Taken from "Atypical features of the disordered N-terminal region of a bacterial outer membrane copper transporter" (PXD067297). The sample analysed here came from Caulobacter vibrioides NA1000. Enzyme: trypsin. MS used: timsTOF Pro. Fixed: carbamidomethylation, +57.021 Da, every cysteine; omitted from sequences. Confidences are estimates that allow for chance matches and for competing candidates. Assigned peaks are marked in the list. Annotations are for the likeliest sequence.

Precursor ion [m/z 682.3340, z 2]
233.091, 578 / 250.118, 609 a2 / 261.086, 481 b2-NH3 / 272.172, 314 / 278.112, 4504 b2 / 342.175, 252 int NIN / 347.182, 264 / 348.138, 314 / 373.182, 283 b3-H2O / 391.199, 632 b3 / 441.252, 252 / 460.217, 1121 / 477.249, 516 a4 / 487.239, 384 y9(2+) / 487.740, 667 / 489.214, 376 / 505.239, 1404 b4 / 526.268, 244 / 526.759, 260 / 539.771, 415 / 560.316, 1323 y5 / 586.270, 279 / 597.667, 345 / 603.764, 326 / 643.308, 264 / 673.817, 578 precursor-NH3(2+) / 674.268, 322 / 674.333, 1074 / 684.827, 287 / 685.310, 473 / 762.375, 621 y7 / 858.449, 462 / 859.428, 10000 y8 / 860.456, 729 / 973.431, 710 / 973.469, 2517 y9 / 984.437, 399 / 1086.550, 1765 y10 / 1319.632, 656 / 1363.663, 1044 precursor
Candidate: YNINPSN(deam)TGNLR
ID confidence: 90%
Modifications: deamidation on N7 | Elemental formula: C57H90N18O21 | Calculated monoisotopic mass: 1362.6528 Da | Mass error: +0.5 ppm | Cleavages seen: 5 of 11 | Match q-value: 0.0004 | Protein match: TonB-dependent receptor (CCNA_00210, A0A0H3C4Q2) | Location: 300-311 | Protein's organism: Caulobacter vibrioides | Neutral mass: 1362.653 Da